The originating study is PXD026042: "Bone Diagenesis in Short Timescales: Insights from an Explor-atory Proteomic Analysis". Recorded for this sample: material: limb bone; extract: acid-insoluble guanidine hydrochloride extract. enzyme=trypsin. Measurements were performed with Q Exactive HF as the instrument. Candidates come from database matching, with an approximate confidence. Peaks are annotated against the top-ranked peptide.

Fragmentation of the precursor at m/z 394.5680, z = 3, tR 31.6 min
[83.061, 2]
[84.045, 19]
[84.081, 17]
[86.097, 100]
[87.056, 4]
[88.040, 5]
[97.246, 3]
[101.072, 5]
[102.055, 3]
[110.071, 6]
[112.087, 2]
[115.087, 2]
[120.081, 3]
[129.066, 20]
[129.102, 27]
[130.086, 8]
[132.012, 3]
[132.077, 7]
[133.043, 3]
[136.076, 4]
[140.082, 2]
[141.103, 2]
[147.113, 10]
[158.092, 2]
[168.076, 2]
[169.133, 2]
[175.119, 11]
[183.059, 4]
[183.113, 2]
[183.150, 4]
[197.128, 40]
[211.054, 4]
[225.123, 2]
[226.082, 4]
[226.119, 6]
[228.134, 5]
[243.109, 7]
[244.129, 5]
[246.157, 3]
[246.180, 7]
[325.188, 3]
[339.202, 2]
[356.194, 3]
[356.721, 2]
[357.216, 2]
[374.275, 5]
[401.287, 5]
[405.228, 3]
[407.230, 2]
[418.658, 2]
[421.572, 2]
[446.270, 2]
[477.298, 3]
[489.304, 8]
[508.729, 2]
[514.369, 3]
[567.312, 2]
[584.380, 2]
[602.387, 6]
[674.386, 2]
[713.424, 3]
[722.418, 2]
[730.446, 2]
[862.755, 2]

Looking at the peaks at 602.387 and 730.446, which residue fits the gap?
They sit 128.059 apart, and that matches glutamine (Q) (residue mass 128.059).

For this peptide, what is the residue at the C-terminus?
That is lysine (K).

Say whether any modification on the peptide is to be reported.
Yes, the peptide carries cyclisation to pyroglutamate on the N-terminus.

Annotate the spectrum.
147.113: y1 +K, 246.180: y2 +V, 374.275: y3 +K, 489.304: y4 +D, 602.387: y5 +I, 730.446: y6 +Q, 225.123: b2 +(pyro)-QI, 129.102: y1-H2O, 130.086: y1-NH3, 584.380: y5-H2O, 713.424: y6-NH3, 356.721: y6-H2O^2, 357.216: y6-NH3^2, 84.045: a1, 197.128: a2, 228.134: internal-LN, 243.109: internal-NQ, 244.129: internal-DK, 356.194: internal-LNQ, 84.081: imm. K-NH3, 86.097: imm. L/I, 87.056: imm. N, 88.040: imm. D, 101.072: imm. Q

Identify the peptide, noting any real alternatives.
(pyro)-QILNQIDKVK, confident

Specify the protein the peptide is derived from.
Alpha-2-HS-glycoprotein (Ahsg, P24090, Rattus norvegicus), residues 58 to 67.

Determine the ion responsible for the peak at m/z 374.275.
m/z 374.275 is identified as y3, representing the last 3 residues (KVK), charge 1+.

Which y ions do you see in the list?
y1, y2, y3, y4, y5 and y6.

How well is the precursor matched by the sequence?
A theoretical m/z of 394.5678 puts the error at +0.5 ppm.